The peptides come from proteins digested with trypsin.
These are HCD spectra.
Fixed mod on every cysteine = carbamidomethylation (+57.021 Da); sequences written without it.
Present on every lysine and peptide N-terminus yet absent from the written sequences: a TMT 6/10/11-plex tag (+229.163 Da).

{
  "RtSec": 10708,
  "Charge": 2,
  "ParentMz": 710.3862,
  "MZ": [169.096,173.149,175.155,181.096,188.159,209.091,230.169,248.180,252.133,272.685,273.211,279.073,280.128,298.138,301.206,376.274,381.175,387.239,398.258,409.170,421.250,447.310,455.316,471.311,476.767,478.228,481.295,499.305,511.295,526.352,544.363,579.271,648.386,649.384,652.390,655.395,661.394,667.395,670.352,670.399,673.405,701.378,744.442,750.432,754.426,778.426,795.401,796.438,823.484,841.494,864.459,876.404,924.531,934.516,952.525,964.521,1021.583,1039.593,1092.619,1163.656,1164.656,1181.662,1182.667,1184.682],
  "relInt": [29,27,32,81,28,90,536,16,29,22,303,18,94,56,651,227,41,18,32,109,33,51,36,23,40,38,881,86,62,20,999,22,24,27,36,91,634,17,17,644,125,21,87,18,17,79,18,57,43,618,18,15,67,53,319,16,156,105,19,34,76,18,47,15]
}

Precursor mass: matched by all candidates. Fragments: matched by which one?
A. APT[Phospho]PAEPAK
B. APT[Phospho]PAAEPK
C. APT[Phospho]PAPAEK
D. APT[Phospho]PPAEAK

A fits best.

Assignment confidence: 99%
Annotated peaks: PA internal 169.096 | intact tag 230.169 | a1+ 273.211 | PT[Phospho] internal 279.073 | PAE-H2O internal 280.128 | PAE internal 298.138 | b1+ 301.206 | y1+ 376.274 | b2+ 398.258 | y6++ 421.250 | y2+ 447.310 | b3-H3PO4+ 481.295 | y8-H3PO4++ 511.295 | y3-H2O+ 526.352 | y3+ 544.363 | b3+ 579.271 | b5-H3PO4+ 649.384 | y4-H2O+ 655.395 | precursor-H3PO4++ 661.394 | y4+ 673.405 | precursor-H2O++ 701.378 | y5+ 744.442 | b6-H3PO4+ 778.426 | y6-H2O+ 823.484 | y6+ 841.494 | b6+ 876.404 | y7-H3PO4+ 924.531 | y8-H3PO4+ 1021.583